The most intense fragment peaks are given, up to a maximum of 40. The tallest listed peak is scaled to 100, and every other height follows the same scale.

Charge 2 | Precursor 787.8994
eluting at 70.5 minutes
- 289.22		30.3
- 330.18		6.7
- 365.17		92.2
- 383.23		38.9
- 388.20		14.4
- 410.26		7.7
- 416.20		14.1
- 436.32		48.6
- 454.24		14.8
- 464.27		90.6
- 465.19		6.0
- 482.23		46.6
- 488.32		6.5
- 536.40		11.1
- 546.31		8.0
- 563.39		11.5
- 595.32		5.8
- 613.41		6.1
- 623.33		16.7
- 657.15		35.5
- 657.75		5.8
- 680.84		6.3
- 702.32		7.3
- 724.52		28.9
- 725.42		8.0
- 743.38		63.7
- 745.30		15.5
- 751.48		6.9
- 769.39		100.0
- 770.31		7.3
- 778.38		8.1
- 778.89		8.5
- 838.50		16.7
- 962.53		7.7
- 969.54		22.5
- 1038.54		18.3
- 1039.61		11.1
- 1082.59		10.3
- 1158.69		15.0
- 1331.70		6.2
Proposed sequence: DVDYLMNPVQRPK
Probability: 99%
Formula: C69H111N19O21S
Monoisotopic mass: 1573.7923 Da
Explained intensity: 21%
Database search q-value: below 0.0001
From protein: Alternative oxidase (AB1Y20_011788, A0AB34IJH2)
Residues: 323-335
Organism: Prymnesium parvum
Neutral mass: 1573.784 Da
Assigned peaks: y3-NH3 (383.23) | y6 (724.52) | y8 (969.54) | y7 (838.50) | y10^2+ (623.33) | b10-NH3 (1158.69) | y9 (1082.59) | precursor-H2O^2+ (778.89) | y6 isotope (725.42) | b3 (330.18) | y11^2+ (680.84) | b11 (1331.70)

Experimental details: Taxonomy: Prymnesium parvum. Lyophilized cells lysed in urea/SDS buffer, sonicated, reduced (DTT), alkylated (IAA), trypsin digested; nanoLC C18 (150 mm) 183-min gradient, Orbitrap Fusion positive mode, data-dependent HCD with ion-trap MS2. Experimental condition: strain: 12B1; material: lyophilized cell pellet; extract: tryptic peptides (urea/SDS lysate). Peptides were produced with trypsin as the protease. Fragmentation was carried out by CID, with Orbitrap Fusion as the instrument. Fragments were measured at unit resolution, so match them within 0.5 m/z.